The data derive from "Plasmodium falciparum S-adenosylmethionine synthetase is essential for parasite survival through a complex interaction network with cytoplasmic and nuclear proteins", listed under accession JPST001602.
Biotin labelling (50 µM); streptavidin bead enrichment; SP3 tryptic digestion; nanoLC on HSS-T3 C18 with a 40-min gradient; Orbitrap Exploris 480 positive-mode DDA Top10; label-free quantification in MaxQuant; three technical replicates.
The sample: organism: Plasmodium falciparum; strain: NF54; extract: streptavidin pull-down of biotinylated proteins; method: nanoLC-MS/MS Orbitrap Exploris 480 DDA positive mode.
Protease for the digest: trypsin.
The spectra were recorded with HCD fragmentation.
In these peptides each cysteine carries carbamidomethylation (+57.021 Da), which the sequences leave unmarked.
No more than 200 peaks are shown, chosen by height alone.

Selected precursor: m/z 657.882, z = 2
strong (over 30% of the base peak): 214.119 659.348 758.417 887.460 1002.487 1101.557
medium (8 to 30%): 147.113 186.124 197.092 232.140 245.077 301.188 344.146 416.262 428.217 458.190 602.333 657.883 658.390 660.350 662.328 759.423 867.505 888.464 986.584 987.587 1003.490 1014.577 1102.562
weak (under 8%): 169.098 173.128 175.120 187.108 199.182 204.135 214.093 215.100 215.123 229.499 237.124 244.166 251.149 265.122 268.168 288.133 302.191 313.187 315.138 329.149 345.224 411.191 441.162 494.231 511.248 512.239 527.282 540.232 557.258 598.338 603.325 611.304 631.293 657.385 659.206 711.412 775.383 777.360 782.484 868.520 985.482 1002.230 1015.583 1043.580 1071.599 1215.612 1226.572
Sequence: RGDIVGIVGFPGK, 90%
Modifications: none
Formula: C60H99N17O16
Theoretical neutral mass: 1313.7456 Da
Share of listed intensity explained: 15%
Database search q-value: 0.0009
Measured neutral mass: 1313.749 Da
Order not fixed by the main ion series: R1-G6, V8-G9
Peak identities: y_1 147.113, y_2 204.135, y_3 301.188, b_6 598.338, b_7 711.412, b_9 867.505, b_10 1014.577, y_2-H2O 186.124, y_2-NH3 187.108, a_10 986.584, precursor(2+) 657.883, y_3 isotope 302.191, a_10 isotope 987.587, b_10 isotope 1015.583
Probable co-eluting peptide: VNVDEVGGEALGR/2 at m/z 657.84, with y_1 175.120, b_2 214.119, y_2 232.140, b_3 313.187, y_3 345.224, y_4 416.262, b_4 428.217, b_5 557.258, y_7 659.348, y_8 758.417, y_9 887.460, y_10 1002.487, y_11 1101.557